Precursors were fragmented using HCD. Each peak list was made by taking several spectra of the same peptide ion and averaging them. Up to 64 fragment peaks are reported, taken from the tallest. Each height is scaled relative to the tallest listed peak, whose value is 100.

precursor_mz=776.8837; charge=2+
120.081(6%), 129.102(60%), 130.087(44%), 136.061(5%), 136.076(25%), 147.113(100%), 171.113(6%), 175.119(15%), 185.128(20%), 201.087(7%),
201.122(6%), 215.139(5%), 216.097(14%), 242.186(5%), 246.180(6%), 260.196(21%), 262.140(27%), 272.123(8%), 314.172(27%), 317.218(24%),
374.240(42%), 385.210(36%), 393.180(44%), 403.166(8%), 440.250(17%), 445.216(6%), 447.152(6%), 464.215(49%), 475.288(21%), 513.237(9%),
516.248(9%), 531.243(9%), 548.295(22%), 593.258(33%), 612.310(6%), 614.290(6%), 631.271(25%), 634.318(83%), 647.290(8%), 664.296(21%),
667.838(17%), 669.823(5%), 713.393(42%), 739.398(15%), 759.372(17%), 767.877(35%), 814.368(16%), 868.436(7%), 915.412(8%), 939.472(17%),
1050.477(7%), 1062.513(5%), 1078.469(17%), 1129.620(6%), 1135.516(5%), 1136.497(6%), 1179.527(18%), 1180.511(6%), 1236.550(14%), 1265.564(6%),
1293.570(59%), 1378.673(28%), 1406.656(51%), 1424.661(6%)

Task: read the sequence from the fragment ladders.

The precursor at m/z 776.8837 with charge 2+ has a neutral mass of 1551.753 Da.

y series, C-terminal end first, starting from the mass of water plus a proton (19.018):
y1 147.113: +128.095 = K
y2 260.196: +113.083 = L/I
y3 317.218: +57.022 = G
y4 374.240: +57.022 = G
y5 475.288: +101.048 = T
y7 739.398: +264.110 = a gap, perhaps T + Y
y8 868.436: +129.038 = E
y9 939.472: +71.036 = A
Step from the final y ion to the whole peptide (MH+): 613.29 = a stretch of undetermined residues

Starting from a proton (1.007), the b series reads from the N-terminus:
b2 171.113: +170.106 = a gap, perhaps A + V, or G + L/I
b? 614.290: +443.177 = a stretch of undetermined residues
b? 814.368: +200.078 = a gap, perhaps A + E, or C + P
b? 915.412: +101.044 = T
b? 1179.527: +264.115 = a gap, perhaps T + Y
b? 1236.550: +57.023 = G
b? 1293.570: +57.020 = G
b? 1406.656: +113.086 = L/I
Delta mass, final b ion to full peptide (MH+ minus water): 128.09 = K

From b 915.412, y 475.288 and the neutral mass: 163.07 = Y

The steps fix {170.106}{443.177}AETYTGGLK, where a mass stands for residues that they leave open. Mass does not tell L from I, so L stands for either.

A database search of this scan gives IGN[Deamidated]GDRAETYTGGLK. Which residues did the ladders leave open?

170.106 Da is IG, whose residues add up to 170.106.
443.177 Da is N[Deamidated]GDR, whose residues add up to 443.176.
Its calculated mass is 1551.753 Da, and the precursor gives 1551.753.

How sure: 99%
Assigned peaks: y1-H2O 129.102; y1-NH3 130.087; Imm-Y 136.076; y1 147.113; b2 171.113; internal-AE 201.087; internal-TGG 216.097; y2-H2O 242.186; y2 260.196; y3 317.218; y4 374.240; y5 475.288; y10²⁺ 548.295; b6 614.290; y12²⁺ 634.318; b13²⁺ 647.290; y7 739.398; p-H2O²⁺ 767.877; b8 814.368; y8 868.436; b9 915.412; y9 939.472; b11 1179.527; b11 iso1 1180.511; b12 1236.550; a13 1265.564; b13 1293.570; a14 1378.673; b14 1406.656